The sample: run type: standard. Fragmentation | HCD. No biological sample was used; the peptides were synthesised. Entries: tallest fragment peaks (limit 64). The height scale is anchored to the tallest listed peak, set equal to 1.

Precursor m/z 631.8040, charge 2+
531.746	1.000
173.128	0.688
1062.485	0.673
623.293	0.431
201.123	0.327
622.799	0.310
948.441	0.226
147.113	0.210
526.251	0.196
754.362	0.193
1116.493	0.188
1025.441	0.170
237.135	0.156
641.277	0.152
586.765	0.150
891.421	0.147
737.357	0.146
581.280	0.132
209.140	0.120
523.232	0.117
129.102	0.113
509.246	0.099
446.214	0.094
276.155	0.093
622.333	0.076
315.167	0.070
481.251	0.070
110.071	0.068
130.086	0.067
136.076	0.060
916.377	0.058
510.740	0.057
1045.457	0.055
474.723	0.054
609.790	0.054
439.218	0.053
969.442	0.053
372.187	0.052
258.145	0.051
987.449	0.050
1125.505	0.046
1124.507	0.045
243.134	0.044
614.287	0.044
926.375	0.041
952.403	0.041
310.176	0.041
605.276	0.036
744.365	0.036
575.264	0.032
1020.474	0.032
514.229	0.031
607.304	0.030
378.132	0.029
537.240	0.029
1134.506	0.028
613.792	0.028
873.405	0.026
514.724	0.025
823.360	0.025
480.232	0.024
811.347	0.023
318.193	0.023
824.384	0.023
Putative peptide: TVNGHLDSYEK, 99%
Molecular formula: C54H83N15O20
Bond coverage: 10 of 10
Annotation: {"531.746": "y9 2+", "173.128": "a2", "1062.485": "y9", "623.293": "prec-NH3 2+", "201.123": "b2", "622.799": "prec-H2O 2+", "948.441": "y8", "147.113": "y1", "526.251": "y4", "754.362": "y6", "1116.493": "b10", "641.277": "y5", "891.421": "y7", "737.357": "b7", "581.280": "y10 2+", "523.232": "y9-NH3 2+", "129.102": "y1-H2O", "509.246": "b5", "446.214": "y7 2+", "276.155": "y2", "622.333": "b6", "315.167": "b3", "481.251": "a5", "110.071": "immonium H", "130.086": "y1-NH3", "136.076": "immonium Y", "1045.457": "y9-NH3", "474.723": "y8 2+", "439.218": "y3", "969.442": "b9-H2O", "372.187": "b4", "258.145": "y2-H2O", "987.449": "b9", "873.405": "y7-H2O", "824.384": "b8"}